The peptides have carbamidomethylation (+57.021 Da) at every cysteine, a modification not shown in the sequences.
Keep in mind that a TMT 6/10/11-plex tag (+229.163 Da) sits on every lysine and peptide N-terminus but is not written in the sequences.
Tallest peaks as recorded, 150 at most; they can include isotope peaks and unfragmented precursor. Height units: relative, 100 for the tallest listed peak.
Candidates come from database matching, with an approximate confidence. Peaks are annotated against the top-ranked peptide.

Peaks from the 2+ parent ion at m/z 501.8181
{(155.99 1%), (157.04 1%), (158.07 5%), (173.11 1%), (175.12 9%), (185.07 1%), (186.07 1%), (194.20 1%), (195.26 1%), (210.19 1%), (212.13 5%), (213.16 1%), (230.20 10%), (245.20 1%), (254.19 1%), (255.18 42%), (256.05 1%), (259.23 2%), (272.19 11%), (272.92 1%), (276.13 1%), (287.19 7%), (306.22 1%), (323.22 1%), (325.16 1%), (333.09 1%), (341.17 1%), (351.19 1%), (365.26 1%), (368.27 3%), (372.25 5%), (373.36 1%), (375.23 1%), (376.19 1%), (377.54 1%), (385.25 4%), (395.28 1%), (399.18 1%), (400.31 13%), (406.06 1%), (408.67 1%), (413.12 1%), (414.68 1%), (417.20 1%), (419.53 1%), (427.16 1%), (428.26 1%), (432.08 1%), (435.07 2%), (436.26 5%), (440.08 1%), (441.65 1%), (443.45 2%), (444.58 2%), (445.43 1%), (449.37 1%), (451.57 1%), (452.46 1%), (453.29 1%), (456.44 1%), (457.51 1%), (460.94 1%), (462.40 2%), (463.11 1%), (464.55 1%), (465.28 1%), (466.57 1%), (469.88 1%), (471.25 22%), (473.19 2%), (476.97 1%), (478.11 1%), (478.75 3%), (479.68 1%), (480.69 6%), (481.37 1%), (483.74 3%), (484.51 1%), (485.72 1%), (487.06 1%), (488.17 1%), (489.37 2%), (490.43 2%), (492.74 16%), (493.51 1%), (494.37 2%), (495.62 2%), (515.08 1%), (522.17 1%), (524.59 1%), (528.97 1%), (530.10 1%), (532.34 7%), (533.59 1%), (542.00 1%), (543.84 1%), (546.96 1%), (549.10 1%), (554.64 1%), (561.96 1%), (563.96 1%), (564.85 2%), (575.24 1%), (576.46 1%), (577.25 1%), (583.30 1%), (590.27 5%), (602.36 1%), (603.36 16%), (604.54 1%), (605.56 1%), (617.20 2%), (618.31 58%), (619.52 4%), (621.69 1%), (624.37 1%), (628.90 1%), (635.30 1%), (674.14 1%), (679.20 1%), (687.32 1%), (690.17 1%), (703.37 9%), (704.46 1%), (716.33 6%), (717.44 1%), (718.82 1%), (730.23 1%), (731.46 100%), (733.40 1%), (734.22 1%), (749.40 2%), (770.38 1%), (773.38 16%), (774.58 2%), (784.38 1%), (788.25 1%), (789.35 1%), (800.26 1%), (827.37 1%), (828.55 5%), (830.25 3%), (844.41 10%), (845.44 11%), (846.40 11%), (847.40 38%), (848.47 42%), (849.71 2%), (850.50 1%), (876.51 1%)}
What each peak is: 158.07 = y1-NH3; 175.12 = y1; 255.18 = y2-NH3; 259.23 = a1; 272.19 = y2; 287.19 = b1; 368.27 = y3-NH3; 372.25 = a2; 385.25 = y3; 400.31 = b2; 443.45 = a3; 471.25 = b3; 492.74 = precursor-H2O++; 532.34 = y4; 603.36 = y5; 604.54 = y5 iso1; 618.31 = b4; 703.37 = a5; 716.33 = y6; 717.44 = y6 iso1; 731.46 = b5; 828.55 = b6
Top candidate: GLAFLPR, 0.99
Modifications: only the fixed ones | Theoretical neutral mass: 1001.6225 Da | Intensity explained: 57% | Bond coverage: 6 of 6 | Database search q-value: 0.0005

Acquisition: This one is from Paratrimastix pyriformis. Conditions of this sample: material: cells; tmt channels: differential centrifugation subcellular fractions (LOPIT). Proteolytic enzyme: trypsin. The mass spectrometer used was Orbitrap Fusion, with CID as the fragmentation method. MS2 resolution: low (0.5 m/z tolerance).